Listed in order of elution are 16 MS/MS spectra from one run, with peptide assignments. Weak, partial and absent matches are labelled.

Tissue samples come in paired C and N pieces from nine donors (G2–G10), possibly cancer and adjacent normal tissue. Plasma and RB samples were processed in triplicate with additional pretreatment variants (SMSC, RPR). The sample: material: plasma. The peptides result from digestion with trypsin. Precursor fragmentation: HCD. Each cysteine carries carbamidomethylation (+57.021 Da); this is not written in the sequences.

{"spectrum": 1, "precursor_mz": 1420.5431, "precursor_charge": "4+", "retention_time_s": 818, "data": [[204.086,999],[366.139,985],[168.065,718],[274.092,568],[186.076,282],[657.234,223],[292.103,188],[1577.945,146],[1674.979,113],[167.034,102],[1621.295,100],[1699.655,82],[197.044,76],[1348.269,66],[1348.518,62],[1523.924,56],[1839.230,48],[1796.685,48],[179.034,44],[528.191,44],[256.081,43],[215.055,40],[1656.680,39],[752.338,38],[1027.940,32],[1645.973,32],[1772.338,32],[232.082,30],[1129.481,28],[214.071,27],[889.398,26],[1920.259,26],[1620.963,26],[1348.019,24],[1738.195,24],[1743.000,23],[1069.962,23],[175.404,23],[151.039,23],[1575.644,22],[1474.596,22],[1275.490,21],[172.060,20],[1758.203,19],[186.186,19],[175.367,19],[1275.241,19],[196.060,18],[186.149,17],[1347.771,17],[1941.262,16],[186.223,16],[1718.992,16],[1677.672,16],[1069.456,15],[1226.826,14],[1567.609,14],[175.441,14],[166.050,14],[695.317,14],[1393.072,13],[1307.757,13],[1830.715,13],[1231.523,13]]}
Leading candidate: NGTGHGNSTHHGPEYMR, glycosylated (about 3826 Da of glycan, composition uncertain), taking the precursor as the M+1 isotope peak, 0.90
Measured neutral mass: 5678.143 Da
Labelled peaks:
204.086	HexNAc oxonium
366.139	HexHexNAc oxonium
168.065	HexNAc-2H2O oxonium
274.092	NeuAc-H2O oxonium
186.076	HexNAc-H2O oxonium
657.234	HexHexNAcNeuAc oxonium
292.103	NeuAc oxonium
528.191	Hex2HexNAc oxonium
752.338	y(6)
1027.940	Y1 2+
1129.481	Y2 2+
889.398	y(7)
1677.672	b(16)
695.317	y(5)

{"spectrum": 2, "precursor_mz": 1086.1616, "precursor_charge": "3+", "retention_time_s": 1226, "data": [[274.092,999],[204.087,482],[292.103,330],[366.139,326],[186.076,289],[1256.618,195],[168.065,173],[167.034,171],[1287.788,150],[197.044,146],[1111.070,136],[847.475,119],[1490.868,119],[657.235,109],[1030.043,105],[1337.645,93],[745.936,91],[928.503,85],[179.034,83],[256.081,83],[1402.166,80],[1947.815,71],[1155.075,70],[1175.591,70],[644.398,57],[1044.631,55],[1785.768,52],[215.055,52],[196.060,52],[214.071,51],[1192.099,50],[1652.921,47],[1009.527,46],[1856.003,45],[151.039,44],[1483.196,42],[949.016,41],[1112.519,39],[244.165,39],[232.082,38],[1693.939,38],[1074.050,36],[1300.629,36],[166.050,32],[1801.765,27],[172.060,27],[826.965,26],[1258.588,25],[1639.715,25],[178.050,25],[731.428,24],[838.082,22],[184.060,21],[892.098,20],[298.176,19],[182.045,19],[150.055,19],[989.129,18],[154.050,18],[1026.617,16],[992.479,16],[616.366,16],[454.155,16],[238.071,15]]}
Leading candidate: unknown
Measured neutral mass: 3255.463 Da

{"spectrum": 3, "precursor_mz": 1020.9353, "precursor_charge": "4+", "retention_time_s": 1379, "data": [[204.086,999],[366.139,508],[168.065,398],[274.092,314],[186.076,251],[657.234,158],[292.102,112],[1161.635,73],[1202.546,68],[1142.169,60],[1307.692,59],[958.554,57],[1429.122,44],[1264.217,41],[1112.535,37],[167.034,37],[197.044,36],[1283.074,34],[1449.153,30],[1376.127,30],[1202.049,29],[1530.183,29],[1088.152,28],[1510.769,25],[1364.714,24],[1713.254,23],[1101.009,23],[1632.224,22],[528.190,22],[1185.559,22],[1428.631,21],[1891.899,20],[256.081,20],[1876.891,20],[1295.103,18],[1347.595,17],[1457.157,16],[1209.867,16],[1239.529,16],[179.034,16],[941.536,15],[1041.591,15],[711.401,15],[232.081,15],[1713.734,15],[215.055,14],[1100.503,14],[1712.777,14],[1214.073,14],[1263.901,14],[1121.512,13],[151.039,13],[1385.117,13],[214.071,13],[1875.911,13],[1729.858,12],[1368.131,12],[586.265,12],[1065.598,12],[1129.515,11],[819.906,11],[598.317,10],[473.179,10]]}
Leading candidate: TPLTANITK carrying about 3122 Da of N-glycan of unsettled composition, 0.90
Measured neutral mass: 4079.712 Da
Labelled peaks:
204.086	HexNAc oxonium
366.139	HexHexNAc oxonium
168.065	HexNAc-2H2O oxonium
274.092	NeuAc-H2O oxonium
186.076	HexNAc-H2O oxonium
657.234	HexHexNAcNeuAc oxonium
292.102	NeuAc oxonium
1161.635	Y1
1307.692	Y1+Fuc
958.554	Y0
1510.769	Y2+Fuc
1364.714	Y2
528.190	Hex2HexNAc oxonium
711.401	b(7)
598.317	b(6)

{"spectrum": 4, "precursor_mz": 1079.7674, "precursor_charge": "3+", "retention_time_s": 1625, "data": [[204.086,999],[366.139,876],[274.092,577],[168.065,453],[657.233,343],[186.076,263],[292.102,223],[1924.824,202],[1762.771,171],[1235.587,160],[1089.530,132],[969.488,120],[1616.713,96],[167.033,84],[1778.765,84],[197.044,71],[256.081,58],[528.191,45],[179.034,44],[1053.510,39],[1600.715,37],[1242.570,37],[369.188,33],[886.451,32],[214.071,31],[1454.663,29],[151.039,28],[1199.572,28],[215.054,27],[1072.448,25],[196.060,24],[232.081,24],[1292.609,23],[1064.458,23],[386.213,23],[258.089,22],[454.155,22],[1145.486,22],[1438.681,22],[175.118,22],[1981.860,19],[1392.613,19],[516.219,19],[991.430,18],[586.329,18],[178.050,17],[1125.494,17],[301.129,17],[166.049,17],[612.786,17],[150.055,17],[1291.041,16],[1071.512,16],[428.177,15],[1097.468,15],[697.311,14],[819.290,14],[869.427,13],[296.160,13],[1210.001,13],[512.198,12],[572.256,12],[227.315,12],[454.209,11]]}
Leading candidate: N[+2350.8304]WSLPNR, 0.90
Intensity explained: 76%; Measured neutral mass: 3236.280 Da
Labelled peaks:
204.086	HexNAc oxonium
366.139	HexHexNAc oxonium
274.092	NeuAc-H2O oxonium
168.065	HexNAc-2H2O oxonium
657.233	HexHexNAcNeuAc oxonium
186.076	HexNAc-H2O oxonium
292.102	NeuAc oxonium
1235.587	Y1+Fuc
1089.530	Y1
1616.713	Y4
1778.765	Y5
528.191	Hex2HexNAc oxonium
369.188	y(3)-NH3
886.451	Y0
1454.663	Y3
1292.609	Y2
386.213	y(3)
1438.681	Y2+Fuc
175.118	y(1)
586.329	y(5)
301.129	b(2)
296.160	Y0 3+
512.198	HexHexNAcFuc oxonium

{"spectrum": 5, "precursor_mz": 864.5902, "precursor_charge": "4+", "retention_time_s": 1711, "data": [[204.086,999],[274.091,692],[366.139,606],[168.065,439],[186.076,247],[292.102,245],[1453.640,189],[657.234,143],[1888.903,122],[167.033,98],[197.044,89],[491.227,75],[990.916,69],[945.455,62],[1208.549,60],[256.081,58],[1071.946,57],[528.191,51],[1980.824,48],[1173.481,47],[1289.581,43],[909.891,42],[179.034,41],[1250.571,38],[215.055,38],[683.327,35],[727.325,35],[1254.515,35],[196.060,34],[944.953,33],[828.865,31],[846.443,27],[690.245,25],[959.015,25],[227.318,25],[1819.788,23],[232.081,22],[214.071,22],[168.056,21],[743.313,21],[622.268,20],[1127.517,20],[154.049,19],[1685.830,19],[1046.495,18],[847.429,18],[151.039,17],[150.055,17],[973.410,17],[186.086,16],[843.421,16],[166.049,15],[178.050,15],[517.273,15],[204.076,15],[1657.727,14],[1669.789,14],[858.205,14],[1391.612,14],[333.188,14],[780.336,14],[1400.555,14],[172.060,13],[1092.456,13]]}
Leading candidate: LGN[+2204.7724]WSAMPSCK, 0.90
Intensity explained: 75%; Measured neutral mass: 3454.332 Da
Labelled peaks:
204.086	HexNAc oxonium
274.091	NeuAc-H2O oxonium
366.139	HexHexNAc oxonium
168.065	HexNAc-2H2O oxonium
186.076	HexNAc-H2O oxonium
292.102	NeuAc oxonium
1453.640	Y1
657.234	HexHexNAcNeuAc oxonium
491.227	y(4)
990.916	Y4 2+
1071.946	Y5 2+
528.191	Hex2HexNAc oxonium
1980.824	Y4
909.891	Y3 2+
1250.571	Y0
727.325	Y1 2+
828.865	Y2 2+
743.313	b(7)-NH3
622.268	y(5)
780.336	y(7)

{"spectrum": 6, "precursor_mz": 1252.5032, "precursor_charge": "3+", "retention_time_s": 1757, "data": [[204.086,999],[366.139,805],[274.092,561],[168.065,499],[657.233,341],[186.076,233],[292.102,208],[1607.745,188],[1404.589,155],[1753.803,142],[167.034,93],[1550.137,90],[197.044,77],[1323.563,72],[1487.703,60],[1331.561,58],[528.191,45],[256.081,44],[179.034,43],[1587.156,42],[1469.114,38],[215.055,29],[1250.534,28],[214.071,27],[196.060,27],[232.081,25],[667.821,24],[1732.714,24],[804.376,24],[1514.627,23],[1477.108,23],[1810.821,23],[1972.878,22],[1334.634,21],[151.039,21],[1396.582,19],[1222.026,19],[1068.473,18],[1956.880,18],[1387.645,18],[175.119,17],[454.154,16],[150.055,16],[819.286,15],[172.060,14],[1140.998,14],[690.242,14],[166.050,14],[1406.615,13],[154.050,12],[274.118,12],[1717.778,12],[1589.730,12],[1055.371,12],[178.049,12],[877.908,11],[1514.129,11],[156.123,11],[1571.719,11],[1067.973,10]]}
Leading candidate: no confident match
Measured neutral mass: 3754.488 Da

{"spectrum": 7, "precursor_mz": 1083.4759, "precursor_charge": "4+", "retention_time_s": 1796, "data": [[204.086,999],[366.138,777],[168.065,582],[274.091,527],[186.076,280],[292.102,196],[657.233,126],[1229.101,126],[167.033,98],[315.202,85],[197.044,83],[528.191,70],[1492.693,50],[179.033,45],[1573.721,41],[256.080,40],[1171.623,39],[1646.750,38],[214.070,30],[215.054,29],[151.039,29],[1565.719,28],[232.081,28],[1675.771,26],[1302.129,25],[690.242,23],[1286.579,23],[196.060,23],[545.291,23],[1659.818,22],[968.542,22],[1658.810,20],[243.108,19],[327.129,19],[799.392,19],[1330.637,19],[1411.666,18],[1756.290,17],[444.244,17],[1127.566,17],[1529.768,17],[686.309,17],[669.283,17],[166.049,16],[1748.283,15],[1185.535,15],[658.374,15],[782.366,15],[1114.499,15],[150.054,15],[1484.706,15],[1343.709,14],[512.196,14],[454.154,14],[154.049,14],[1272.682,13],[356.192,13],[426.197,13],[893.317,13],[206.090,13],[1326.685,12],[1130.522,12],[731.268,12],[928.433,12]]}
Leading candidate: ADGTVNQIEGEATPVNLTEPAK carrying about 2077 Da of N-glycan of unsettled composition, 0.90
Measured neutral mass: 4329.874 Da
Labelled peaks:
204.086	HexNAc oxonium
366.138	HexHexNAc oxonium
168.065	HexNAc-2H2O oxonium
186.076	HexNAc-H2O oxonium
1229.101	Y1 2+
315.202	y(3)
528.191	Hex2HexNAc oxonium
1492.693	Y4 2+
1573.721	Y5 2+
1302.129	Y1+Fuc 2+
1286.579	b(13)
545.291	y(5)
968.542	y(9)
243.108	int(NQ)
327.129	b(4)-H2O
799.392	b(8)
1330.637	Y2 2+
1411.666	Y3 2+
444.244	y(4)
1127.566	Y0 2+
686.309	b(7)
669.283	b(7)-NH3
1185.535	b(12)
658.374	y(6)
782.366	b(8)-NH3
1114.499	b(11)
512.196	HexHexNAcFuc oxonium
356.192	int(NQI)
426.197	b(5)-H2O
1326.685	y(13)
928.433	b(9)

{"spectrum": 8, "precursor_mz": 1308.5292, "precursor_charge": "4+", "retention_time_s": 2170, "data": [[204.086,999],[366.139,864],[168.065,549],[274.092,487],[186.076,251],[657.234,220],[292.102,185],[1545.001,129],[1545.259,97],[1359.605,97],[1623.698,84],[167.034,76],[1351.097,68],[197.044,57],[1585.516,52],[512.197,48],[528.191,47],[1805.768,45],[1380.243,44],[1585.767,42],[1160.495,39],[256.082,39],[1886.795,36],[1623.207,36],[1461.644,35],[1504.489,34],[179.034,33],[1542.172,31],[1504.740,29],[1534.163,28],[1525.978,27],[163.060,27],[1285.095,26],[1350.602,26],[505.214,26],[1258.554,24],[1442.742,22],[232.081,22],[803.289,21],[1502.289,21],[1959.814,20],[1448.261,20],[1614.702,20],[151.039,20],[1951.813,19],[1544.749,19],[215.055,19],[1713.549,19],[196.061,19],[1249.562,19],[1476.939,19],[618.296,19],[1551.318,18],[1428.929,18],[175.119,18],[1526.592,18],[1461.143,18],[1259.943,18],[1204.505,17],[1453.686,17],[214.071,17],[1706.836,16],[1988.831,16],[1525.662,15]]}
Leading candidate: none found
Measured neutral mass: 5230.088 Da

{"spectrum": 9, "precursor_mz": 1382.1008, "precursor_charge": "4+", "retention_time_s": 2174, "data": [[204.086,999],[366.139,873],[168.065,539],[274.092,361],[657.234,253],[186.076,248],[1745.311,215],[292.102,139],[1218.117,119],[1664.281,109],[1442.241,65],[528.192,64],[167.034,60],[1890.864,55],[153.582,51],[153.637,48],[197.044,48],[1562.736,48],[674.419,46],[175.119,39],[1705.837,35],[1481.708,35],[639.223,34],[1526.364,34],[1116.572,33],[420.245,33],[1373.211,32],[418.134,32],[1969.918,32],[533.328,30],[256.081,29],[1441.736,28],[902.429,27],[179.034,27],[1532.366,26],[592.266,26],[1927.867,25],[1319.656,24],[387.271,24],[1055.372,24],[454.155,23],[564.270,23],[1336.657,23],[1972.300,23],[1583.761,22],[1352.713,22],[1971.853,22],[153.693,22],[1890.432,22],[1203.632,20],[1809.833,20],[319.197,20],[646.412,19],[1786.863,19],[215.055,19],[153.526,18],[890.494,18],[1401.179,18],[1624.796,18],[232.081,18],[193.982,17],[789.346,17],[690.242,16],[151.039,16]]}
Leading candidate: no confident match
Measured neutral mass: 5524.374 Da

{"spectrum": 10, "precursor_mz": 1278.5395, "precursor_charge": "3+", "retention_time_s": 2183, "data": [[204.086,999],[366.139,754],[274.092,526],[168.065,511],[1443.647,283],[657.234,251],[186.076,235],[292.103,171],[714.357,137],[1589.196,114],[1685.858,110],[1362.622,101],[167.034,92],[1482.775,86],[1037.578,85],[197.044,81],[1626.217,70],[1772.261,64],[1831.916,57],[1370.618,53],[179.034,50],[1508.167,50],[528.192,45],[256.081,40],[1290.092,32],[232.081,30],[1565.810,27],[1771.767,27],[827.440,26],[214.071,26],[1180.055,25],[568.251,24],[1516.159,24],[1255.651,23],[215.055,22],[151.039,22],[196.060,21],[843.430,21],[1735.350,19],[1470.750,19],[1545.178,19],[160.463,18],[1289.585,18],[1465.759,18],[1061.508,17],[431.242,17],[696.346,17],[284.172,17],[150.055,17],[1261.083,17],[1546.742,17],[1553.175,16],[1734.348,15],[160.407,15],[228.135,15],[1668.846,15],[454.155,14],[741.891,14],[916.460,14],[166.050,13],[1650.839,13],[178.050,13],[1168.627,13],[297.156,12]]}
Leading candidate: N[+2350.8304]LSMPLLPADFHK, 0.90
Intensity explained: 73%; Measured neutral mass: 3832.597 Da
Labelled peaks:
204.086	HexNAc oxonium
366.139	HexHexNAc oxonium
274.092	NeuAc-H2O oxonium
168.065	HexNAc-2H2O oxonium
657.234	HexHexNAcNeuAc oxonium
186.076	HexNAc-H2O oxonium
292.103	NeuAc oxonium
714.357	y(6)
1685.858	Y1
1482.775	Y0
1037.578	y(9)
1831.916	Y1+Fuc
528.192	Hex2HexNAc oxonium
827.440	y(7)
568.251	int(PADFH)
1255.651	y(11)
843.430	Y1 2+
431.242	y(3)
696.346	y(6)-H2O
284.172	y(2)
228.135	b(2)
741.891	Y0 2+
916.460	Y1+Fuc 2+
1168.627	y(10)
297.156	b(3)-H2O

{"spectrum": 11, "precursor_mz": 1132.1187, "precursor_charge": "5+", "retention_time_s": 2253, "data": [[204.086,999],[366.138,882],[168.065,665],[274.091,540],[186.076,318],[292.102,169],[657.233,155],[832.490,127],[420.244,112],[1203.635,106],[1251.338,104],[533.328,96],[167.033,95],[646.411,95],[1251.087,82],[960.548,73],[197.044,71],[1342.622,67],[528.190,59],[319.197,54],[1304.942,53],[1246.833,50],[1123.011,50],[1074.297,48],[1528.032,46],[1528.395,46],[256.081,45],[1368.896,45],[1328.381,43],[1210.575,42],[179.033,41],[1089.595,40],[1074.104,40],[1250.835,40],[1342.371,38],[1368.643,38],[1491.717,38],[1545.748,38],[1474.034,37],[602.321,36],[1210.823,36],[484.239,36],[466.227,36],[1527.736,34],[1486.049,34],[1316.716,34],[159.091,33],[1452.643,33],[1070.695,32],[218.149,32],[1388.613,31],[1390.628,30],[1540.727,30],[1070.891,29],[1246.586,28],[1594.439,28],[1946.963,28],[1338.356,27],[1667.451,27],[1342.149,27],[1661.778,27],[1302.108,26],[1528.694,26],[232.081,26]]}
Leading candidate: unassigned
Measured neutral mass: 5655.557 Da

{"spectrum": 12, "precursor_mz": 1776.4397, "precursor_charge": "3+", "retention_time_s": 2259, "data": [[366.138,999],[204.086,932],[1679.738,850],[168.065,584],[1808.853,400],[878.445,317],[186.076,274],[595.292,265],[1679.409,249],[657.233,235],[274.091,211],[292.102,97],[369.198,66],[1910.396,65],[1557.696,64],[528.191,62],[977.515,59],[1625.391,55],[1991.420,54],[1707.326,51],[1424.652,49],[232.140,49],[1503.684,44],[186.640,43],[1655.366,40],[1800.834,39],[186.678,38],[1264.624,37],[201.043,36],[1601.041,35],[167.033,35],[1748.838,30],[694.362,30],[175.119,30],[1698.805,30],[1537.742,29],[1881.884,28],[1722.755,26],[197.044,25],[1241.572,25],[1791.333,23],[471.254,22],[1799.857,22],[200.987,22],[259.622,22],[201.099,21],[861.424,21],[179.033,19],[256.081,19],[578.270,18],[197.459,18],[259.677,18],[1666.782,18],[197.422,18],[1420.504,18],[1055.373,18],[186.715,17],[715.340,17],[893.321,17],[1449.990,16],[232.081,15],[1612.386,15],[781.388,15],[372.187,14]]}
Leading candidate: SLGNVNFTVSAEALESQELCGTEVPSVPEHGR, glycosylated (about 1914 Da of glycan, composition uncertain), 0.90
Measured neutral mass: 5326.297 Da
Labelled peaks:
366.138	HexHexNAc oxonium
204.086	HexNAc oxonium
168.065	HexNAc-2H2O oxonium
1808.853	Y1 2+
878.445	y(8)
186.076	HexNAc-H2O oxonium
595.292	y(5)
657.233	HexHexNAcNeuAc oxonium
274.091	NeuAc-H2O oxonium
292.102	NeuAc oxonium
369.198	y(3)
1910.396	Y2 2+
528.191	Hex2HexNAc oxonium
977.515	y(9)
1991.420	Y3 2+
1707.326	Y0 2+
1424.652	y(13)
232.140	y(2)
1264.624	y(12)
694.362	y(6)
175.119	y(1)
1537.742	y(14)
1881.884	y(17)
1241.572	y(23) 2+
471.254	b(5)
861.424	y(8)-NH3
578.270	y(5)-NH3
1666.782	y(15)
715.340	b(7)-NH3
781.388	y(7)
372.187	b(4)

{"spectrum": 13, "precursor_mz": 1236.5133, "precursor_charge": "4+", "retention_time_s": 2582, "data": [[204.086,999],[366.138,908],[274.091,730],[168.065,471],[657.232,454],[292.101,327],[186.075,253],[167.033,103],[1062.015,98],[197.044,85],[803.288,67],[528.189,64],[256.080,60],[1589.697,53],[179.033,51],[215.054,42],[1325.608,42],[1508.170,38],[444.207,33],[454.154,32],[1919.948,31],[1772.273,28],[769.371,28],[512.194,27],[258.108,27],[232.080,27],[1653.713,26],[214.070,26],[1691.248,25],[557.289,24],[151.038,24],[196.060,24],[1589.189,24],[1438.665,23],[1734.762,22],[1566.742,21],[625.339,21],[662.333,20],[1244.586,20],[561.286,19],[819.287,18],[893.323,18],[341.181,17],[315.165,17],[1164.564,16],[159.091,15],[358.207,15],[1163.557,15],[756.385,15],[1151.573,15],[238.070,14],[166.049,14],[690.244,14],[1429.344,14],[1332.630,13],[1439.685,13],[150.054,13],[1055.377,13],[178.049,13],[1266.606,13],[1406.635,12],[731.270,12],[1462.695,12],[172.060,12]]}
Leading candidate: SVQEIQATFFYFTPNK plus an N-glycan near 3023 Da; its composition is open, 0.90
Measured neutral mass: 4942.024 Da
Labelled peaks:
204.086	HexNAc oxonium
366.138	HexHexNAc oxonium
274.091	NeuAc-H2O oxonium
168.065	HexNAc-2H2O oxonium
657.232	HexHexNAcNeuAc oxonium
292.101	NeuAc oxonium
186.075	HexNAc-H2O oxonium
1062.015	Y1 2+
528.189	Hex2HexNAc oxonium
1325.608	Y4 2+
444.207	b(4)
1919.948	Y0
258.108	int(QE)
557.289	b(5)
1244.586	Y3 2+
341.181	y(3)-NH3
315.165	b(3)
1164.564	y(9)
358.207	y(3)
1163.557	Y2 2+
756.385	b(7)
1151.573	b(10)
1406.635	Y5 2+

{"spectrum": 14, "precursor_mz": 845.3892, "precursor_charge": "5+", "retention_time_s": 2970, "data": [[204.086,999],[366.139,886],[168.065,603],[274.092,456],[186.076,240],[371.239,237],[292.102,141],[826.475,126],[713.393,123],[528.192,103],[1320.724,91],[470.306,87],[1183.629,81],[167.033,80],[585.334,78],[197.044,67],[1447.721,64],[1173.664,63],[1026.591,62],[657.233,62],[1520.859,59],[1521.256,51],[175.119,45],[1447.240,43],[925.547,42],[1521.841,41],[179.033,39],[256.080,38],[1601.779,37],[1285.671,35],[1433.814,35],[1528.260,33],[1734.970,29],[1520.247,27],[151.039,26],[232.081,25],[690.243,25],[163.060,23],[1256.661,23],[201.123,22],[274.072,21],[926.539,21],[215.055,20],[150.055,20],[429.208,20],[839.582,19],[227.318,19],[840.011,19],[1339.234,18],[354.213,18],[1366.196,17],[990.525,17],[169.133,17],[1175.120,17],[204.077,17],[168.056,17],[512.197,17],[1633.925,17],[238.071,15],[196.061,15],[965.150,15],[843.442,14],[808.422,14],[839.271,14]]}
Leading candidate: VSN[+2059.7349]QTLSLFFTVLQDVPVR, 0.90
Intensity explained: 84%; Measured neutral mass: 4221.910 Da
Labelled peaks:
204.086	HexNAc oxonium
366.139	HexHexNAc oxonium
168.065	HexNAc-2H2O oxonium
274.092	NeuAc-H2O oxonium
186.076	HexNAc-H2O oxonium
371.239	y(3)
292.102	NeuAc oxonium
826.475	y(7)
713.393	y(6)
528.192	Hex2HexNAc oxonium
1320.724	y(11)
470.306	y(4)
1183.629	Y1 2+
585.334	y(5)
1173.664	y(10)
1026.591	y(9)
657.233	HexHexNAcNeuAc oxonium
1520.859	y(13)
175.119	y(1)
925.547	y(8)
1433.814	y(12)
1528.260	Y5 2+
1734.970	y(15)
1256.661	Y1+Fuc 2+
201.123	int(LS)
429.208	b(4)
354.213	y(3)-NH3
1366.196	Y3 2+
990.525	b(9)
512.197	HexHexNAcFuc oxonium
1633.925	y(14)
965.150	Y4 3+

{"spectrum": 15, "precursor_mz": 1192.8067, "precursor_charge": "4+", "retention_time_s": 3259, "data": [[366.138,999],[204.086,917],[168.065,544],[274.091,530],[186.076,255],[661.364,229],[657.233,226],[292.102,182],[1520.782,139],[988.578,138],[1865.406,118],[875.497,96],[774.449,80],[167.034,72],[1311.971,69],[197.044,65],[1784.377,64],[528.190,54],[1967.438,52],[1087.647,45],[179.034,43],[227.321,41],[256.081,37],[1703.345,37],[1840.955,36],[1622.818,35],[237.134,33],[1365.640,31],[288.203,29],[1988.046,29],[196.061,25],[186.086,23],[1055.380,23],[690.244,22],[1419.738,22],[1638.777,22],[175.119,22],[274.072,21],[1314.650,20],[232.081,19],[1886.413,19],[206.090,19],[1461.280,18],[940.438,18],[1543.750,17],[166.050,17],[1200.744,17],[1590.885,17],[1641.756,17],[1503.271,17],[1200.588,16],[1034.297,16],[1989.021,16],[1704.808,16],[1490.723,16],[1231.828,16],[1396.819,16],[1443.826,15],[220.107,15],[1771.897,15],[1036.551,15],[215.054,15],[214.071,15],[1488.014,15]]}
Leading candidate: VHNGSEILFSYFQDLVITLPFELR, glycosylated (about 1931 Da of glycan, composition uncertain), 0.90
Measured neutral mass: 4767.198 Da
Labelled peaks:
366.138	HexHexNAc oxonium
204.086	HexNAc oxonium
168.065	HexNAc-2H2O oxonium
186.076	HexNAc-H2O oxonium
661.364	y(5)
1520.782	Y1 2+
988.578	y(8)
1865.406	Y5 2+
875.497	y(7)
774.449	y(6)
1784.377	Y4 2+
528.190	Hex2HexNAc oxonium
1087.647	y(9)
1703.345	Y3 2+
237.134	b(2)
288.203	y(2)
1988.046	y(16)
175.119	y(1)
1200.744	y(10)
1590.885	y(13)
1443.826	y(12)

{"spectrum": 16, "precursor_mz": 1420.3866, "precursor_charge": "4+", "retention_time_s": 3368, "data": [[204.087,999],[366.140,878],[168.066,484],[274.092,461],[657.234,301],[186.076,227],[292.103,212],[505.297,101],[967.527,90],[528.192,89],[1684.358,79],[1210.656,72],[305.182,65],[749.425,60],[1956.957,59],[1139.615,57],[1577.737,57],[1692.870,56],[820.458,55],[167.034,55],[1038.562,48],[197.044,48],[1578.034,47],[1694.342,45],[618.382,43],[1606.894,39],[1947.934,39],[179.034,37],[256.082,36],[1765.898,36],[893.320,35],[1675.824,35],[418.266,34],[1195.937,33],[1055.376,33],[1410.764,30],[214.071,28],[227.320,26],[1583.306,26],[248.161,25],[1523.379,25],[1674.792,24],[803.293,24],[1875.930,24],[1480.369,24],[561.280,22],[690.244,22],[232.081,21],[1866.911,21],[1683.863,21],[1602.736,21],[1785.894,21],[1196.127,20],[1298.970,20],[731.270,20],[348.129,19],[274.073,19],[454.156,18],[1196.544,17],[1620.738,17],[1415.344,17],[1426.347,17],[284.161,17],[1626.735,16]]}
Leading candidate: QLAHQSNSTNIFFSPVSIATAFAMLSLGTK carrying about 2497 Da of N-glycan of unsettled composition, 0.90
Measured neutral mass: 5677.517 Da
Labelled peaks:
204.087	HexNAc oxonium
366.140	HexHexNAc oxonium
168.066	HexNAc-2H2O oxonium
186.076	HexNAc-H2O oxonium
505.297	y(5)
967.527	y(9)
528.192	Hex2HexNAc oxonium
1210.656	y(12)
305.182	y(3)
749.425	y(7)
1139.615	y(11)
1692.870	Y1 2+
820.458	y(8)
1038.562	y(10)
618.382	y(6)
1606.894	y(16)
1765.898	Y1+Fuc 2+
418.266	y(4)
1410.764	y(14)
248.161	y(2)
561.280	b(5)-NH3
284.161	int(SPV)